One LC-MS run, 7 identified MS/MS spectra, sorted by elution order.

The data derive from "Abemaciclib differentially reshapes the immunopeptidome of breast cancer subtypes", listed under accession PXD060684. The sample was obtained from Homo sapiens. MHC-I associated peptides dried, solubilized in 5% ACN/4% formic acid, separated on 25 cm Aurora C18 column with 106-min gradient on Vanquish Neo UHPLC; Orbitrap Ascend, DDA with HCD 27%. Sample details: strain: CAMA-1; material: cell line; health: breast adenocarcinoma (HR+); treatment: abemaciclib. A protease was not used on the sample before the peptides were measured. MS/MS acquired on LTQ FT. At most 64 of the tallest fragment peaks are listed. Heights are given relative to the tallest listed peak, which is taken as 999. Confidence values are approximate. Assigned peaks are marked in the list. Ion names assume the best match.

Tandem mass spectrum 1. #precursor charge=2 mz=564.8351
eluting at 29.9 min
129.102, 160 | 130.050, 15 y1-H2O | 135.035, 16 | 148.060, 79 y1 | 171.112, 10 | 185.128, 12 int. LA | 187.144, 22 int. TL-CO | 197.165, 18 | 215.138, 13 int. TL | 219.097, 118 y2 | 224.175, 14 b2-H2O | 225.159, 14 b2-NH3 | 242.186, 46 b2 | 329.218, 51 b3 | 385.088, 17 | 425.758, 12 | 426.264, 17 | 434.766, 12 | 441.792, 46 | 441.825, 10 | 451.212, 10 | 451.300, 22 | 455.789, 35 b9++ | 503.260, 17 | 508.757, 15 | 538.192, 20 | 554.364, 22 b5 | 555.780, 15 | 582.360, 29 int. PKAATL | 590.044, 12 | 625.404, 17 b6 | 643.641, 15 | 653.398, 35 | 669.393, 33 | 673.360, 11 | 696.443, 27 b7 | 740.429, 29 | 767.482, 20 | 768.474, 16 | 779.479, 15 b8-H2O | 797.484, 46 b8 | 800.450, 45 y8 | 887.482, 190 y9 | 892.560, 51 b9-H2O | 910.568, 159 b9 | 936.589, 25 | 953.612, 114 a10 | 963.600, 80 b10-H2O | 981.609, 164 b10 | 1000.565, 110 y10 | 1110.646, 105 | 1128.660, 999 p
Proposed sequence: KLSPKAATLAE, 99%
Calculated monoisotopic mass: 1127.6550 Da | Bonds covered: 9 of 10

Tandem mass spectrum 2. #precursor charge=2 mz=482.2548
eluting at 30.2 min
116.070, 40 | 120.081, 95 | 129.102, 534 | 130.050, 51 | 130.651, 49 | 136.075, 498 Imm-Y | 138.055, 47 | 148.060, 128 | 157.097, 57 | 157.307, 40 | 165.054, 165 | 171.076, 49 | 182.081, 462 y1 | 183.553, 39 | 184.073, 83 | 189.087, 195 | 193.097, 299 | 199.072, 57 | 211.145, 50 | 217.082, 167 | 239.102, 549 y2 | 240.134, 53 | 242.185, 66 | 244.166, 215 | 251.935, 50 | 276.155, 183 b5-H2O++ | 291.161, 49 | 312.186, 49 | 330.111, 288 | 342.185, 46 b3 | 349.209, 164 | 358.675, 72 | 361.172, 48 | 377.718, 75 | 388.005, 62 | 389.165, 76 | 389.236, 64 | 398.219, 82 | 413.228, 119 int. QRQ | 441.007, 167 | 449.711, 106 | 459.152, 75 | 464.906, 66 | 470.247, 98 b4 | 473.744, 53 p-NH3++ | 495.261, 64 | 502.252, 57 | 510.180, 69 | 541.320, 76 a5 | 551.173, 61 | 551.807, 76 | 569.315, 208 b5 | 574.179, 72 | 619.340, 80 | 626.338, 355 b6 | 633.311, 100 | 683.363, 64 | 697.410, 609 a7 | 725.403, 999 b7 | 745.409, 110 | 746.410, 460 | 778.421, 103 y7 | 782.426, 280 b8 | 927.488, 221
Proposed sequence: GQRQVGVGY, 99%
Calculated monoisotopic mass: 962.4934 Da | Bonds covered: 7 of 8

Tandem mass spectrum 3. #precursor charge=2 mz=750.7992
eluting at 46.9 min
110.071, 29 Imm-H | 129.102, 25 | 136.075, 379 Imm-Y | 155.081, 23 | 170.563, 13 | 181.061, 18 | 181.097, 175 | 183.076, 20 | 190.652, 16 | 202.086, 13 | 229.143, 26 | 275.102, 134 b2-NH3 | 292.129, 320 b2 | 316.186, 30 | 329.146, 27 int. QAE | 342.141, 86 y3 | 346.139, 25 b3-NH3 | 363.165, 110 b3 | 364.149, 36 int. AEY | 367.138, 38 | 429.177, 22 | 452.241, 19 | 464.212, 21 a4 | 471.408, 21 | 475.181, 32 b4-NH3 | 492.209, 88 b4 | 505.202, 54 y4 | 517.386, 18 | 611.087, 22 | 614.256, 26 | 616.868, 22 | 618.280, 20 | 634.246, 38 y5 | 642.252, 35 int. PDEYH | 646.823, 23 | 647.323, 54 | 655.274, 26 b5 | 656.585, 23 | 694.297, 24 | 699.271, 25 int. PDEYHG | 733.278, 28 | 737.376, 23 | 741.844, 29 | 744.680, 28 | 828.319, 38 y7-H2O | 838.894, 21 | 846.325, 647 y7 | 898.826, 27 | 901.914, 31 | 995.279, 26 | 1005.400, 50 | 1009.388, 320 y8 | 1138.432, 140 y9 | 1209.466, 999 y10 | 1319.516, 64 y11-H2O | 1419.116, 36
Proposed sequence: YQAEYPDEYHGE, 99%
Calculated monoisotopic mass: 1499.5841 Da | Bonds covered: 7 of 11

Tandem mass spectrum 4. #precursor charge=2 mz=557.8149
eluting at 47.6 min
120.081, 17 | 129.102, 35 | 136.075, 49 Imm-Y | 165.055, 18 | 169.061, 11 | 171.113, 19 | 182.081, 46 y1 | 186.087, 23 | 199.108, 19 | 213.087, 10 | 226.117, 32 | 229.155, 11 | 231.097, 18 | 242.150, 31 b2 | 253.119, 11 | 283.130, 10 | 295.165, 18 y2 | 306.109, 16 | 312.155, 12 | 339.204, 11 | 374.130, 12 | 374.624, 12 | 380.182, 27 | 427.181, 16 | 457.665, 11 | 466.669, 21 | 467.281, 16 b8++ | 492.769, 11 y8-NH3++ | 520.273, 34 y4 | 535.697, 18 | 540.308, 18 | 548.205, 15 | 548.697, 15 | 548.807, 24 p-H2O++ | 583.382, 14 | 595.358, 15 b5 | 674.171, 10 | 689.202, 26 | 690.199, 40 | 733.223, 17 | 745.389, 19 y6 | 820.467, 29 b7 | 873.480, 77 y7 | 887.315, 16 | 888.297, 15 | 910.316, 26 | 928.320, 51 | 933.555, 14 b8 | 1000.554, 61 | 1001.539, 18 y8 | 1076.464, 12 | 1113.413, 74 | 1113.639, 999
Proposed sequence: LQKPQPQLY, 99%
Calculated monoisotopic mass: 1113.6182 Da | Bonds covered: 6 of 8

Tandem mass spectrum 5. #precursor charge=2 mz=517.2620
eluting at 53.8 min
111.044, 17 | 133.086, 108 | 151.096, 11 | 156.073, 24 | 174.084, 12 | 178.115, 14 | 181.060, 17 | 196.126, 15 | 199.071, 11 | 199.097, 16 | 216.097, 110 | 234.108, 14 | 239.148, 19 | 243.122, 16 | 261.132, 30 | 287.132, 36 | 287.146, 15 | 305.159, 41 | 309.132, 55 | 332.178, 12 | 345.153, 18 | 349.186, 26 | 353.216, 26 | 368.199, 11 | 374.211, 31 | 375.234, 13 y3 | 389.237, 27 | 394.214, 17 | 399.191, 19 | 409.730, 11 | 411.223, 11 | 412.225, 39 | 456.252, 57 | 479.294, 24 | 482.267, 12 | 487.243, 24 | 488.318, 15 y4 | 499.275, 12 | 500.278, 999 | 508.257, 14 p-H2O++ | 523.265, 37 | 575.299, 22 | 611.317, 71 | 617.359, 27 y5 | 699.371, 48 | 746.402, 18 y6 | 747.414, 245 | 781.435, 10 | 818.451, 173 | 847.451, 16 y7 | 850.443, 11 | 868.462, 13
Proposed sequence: GETEELSRL, 90%
Calculated monoisotopic mass: 1032.5088 Da | Bonds covered: 5 of 8
Looks chimeric with: SQAPQRLSF/2 at m/z 517.28, with 216.097 b2, 287.132 b3, 747.414 y6, 781.435 b7, 818.451 y7, 868.462 b8

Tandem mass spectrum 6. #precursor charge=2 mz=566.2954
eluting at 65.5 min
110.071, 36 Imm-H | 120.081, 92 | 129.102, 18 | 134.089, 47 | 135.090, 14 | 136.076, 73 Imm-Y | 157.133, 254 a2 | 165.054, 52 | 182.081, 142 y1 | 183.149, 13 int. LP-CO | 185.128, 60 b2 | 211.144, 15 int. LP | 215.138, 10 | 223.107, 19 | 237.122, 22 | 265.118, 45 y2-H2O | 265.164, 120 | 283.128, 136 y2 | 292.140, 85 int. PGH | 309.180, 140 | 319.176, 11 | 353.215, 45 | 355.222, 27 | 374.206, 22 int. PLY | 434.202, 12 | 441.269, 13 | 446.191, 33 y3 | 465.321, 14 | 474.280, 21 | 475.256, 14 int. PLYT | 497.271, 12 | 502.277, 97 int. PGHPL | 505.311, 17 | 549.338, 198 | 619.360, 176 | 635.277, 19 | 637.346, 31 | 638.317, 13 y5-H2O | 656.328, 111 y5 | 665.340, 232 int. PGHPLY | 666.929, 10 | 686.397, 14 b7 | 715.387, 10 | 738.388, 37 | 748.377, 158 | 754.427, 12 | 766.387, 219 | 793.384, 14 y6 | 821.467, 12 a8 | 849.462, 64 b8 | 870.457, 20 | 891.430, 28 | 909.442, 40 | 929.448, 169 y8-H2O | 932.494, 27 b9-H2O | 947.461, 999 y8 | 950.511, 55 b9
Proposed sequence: ALPGHPLYTY, 99%
Calculated monoisotopic mass: 1130.5760 Da | Bonds covered: 6 of 9

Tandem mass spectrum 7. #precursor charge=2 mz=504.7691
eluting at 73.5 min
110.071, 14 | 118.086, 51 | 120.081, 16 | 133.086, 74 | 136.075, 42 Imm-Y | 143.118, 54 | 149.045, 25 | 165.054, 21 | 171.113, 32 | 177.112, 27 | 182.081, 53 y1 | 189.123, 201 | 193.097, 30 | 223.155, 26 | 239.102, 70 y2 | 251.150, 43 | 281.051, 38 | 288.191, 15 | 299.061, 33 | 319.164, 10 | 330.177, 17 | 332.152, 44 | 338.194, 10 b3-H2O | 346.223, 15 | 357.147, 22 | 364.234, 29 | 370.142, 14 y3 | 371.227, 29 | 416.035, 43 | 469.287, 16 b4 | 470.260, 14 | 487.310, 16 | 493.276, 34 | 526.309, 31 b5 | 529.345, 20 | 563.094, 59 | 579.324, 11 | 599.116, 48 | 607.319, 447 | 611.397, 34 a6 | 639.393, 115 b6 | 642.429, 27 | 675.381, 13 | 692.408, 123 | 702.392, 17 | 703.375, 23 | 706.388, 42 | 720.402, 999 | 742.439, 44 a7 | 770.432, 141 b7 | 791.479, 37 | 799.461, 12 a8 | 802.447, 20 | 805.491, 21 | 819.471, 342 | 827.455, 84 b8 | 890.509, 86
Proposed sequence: RQAIGLMGY, 90%
Calculated monoisotopic mass: 1007.5222 Da | Bonds covered: 5 of 8
Looks chimeric with: HIIENIVAV/2 at m/z 504.30, with 118.086 y1, 189.123 y2, 251.150 b2, 288.191 y3, 364.234 b3, 493.276 b4, 607.319 b5, 720.402 b6, 819.471 b7, 890.509 b8